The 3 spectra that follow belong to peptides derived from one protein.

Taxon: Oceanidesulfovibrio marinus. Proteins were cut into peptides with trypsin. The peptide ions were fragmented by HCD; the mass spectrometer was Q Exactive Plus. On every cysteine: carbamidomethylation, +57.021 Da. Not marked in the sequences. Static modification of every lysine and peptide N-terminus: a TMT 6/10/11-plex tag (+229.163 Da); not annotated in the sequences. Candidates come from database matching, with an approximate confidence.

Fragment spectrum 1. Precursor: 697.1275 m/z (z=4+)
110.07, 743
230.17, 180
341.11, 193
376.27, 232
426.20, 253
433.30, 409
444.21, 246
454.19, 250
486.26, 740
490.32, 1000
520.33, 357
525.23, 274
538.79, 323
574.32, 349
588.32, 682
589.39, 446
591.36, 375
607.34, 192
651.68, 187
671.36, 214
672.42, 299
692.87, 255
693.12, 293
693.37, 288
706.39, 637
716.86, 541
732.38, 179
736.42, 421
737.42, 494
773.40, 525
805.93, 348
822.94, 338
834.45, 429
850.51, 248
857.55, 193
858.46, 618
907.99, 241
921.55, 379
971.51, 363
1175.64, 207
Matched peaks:
ion	m/z
imm(H)	110.07
intact tag	230.17
y1	376.27
y2	433.30
y7^2+	486.26
y3	520.33
b8^2+	538.79
b9^2+	588.32
y4	591.36
precursor-NH3^4+	692.87
precursor-NH3^4+ M+1	693.12
precursor-NH3^4+ M+2	693.37
y5	706.39
b11^2+	716.86
b18^3+	732.38
b12^2+	773.40
y13^2+	805.93
b13^2+	822.94
y6	834.45
b14^2+	858.46
b15^2+	907.99
y7	971.51
b9	1175.64
Leading candidate: RVYEQGGGVPCLVAVHQDASGK - confident, 99%

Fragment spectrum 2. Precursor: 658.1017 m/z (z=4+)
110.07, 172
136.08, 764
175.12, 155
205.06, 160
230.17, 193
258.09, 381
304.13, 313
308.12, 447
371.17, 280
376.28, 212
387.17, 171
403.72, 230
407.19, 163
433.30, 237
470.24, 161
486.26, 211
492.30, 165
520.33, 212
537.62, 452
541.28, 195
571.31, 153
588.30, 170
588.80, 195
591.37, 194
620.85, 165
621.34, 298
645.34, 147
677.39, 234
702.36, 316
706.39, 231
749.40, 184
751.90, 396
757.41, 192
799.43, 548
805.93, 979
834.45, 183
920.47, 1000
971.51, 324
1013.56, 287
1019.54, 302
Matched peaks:
ion	m/z
imm(H)	110.07
imm(Y)	136.08
intact tag	230.17
internal PC	258.09
internal PCL	371.17
y1	376.28
y2	433.30
internal VPCL	470.24
y7^2+	486.26
b2	492.30
y3	520.33
y13^3+	537.62
internal PCLVA	541.28
y9^2+	571.31
y4	591.37
y10^2+	620.85
b3	621.34
y11^2+	677.39
y5	706.39
b4	749.40
y12^2+	757.41
y13^2+	805.93
y6	834.45
b7	920.47
y7	971.51
b8	1019.54
Leading candidate: VYEQGGGVPCLVAVHQDASGK - confident, 99%

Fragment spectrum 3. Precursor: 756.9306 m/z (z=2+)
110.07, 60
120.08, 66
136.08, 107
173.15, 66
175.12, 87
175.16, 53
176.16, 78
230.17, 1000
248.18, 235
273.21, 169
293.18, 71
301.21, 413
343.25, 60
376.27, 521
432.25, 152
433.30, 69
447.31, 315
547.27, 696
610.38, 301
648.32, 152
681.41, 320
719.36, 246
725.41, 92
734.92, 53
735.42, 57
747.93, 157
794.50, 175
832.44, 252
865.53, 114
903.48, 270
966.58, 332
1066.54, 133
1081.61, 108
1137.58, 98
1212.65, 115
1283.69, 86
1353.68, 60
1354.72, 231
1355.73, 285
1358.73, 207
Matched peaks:
ion	m/z
imm(Y)	136.08
intact tag	230.17
a1	273.21
b1	301.21
y1	376.27
b2	432.25
y2	447.31
b3	547.27
y3	610.38
b4	648.32
y4	681.41
b5	719.36
precursor-H2O^2+	747.93
y5	794.50
b6	832.44
y6	865.53
b7	903.48
y7	966.58
b8	1066.54
y8	1081.61
b9	1137.58
y9	1212.65
Leading candidate: AMDTALAYAK - confident, 99%

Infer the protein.
Ketol-acid reductoisomerase (NADP(+)) (ilvC, A0A6P1ZGI2).

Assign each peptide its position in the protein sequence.
RVYEQGGGVPCLVAVHQDASGK (137-158), VYEQGGGVPCLVAVHQDASGK (138-158), AMDTALAYAK (159-168).

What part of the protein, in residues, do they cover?
32 of 328 residues (10%).